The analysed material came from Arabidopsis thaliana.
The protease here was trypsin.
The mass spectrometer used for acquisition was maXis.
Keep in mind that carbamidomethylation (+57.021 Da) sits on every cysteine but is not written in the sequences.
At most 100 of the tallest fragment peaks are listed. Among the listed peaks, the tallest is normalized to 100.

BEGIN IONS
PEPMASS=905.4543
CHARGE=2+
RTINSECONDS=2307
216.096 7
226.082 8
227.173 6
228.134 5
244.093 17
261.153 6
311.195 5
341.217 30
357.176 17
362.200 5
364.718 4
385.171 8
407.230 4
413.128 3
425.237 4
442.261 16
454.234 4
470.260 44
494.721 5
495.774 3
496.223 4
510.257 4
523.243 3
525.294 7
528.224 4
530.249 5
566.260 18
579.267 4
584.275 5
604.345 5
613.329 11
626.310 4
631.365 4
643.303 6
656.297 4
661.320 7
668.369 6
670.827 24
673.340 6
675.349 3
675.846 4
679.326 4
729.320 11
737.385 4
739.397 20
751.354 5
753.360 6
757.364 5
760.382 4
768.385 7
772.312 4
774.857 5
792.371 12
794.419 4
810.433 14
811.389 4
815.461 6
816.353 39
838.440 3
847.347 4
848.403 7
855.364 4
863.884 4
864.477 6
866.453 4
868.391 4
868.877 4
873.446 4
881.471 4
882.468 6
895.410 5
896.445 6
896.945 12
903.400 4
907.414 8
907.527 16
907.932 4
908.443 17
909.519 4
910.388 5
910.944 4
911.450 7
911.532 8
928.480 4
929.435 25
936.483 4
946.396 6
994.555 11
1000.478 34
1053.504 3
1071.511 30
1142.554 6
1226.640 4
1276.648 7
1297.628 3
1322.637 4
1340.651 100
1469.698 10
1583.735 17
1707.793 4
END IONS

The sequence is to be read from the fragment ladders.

From precursor m/z 905.4543 and charge 2+, the neutral mass comes to 1808.894 Da.

y-ion series, C-terminus onward, starting at 19.018 (water plus a proton):
y2 261.153: +242.135 = a gap consistent with E + L/I, or K + N
y3 362.200: +101.047 = T
y5 566.260: +204.060 = a gap consistent with G + M(+15.99)
y6 729.320: +163.060 = Y
y7 816.353: +87.033 = S
y8 929.435: +113.082 = L/I
y9 1000.478: +71.043 = A
y10 1071.511: +71.033 = A
y11 1142.554: +71.043 = A
y13 1340.651: +198.097 = a gap consistent with P + T
y14 1469.698: +129.047 = E
y15 1583.735: +114.037 = N
What remains between the final y ion and the whole peptide (MH+)? 226.17 = a mass that would fit L/I + L/I

Take a proton (1.007) as the start and read the b series from the N-terminus:
b2 227.173: +226.166 = a mass that would fit L/I + L/I
b3 341.217: +114.044 = N
b4 470.260: +129.043 = E
b6 668.369: +198.109 = a gap consistent with P + T
b7 739.397: +71.028 = A
b8 810.433: +71.036 = A
b9 881.471: +71.038 = A
b10 994.555: +113.084 = L/I

Sequence with mass gaps: <gap 226.166>NE<gap 198.109>AAALSY<gap 204.060>T<gap 242.135>. I and L are not distinguished.

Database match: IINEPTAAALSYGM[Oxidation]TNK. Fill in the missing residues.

Gap 226.166 -> II (226.168)
Gap 198.109 -> PT (198.100)
Gap 204.060 -> GM[Oxidation] (204.057)
Gap 242.135 -> NK (242.138)
Its calculated mass is 1808.898 Da, and the precursor gives 1808.894.

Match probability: 0.99
Peak labels:
- 261.153: y2+
- 362.200: y3+
- 566.260: y5+
- 729.320: y6+
- 816.353: y7+
- 929.435: y8+
- 1000.478: y9+
- 1071.511: y10+
- 1142.554: y11+
- 1340.651: y13+
- 670.827: y13++
- 1469.698: y14+
- 1583.735: y15+
- 792.371: y15++
- 227.173: b2+
- 341.217: b3+
- 470.260: b4+
- 668.369: b6+
- 739.397: b7+
- 810.433: b8+
- 881.471: b9+
- 994.555: b10+
- 936.483: y9-CH4SO+
- 1053.504: y10-H2O+
- 1276.648: y13-CH4SO+
- 1322.637: y13-H2O+
- 1226.640: b12-H2O+
- 896.445: prec-H2O++
- 896.945: prec-NH3++
- 216.096: internal-TN
- 226.082: internal-NE-H2O
- 228.134: internal-IN
- 244.093: internal-NE
- 357.176: internal-INE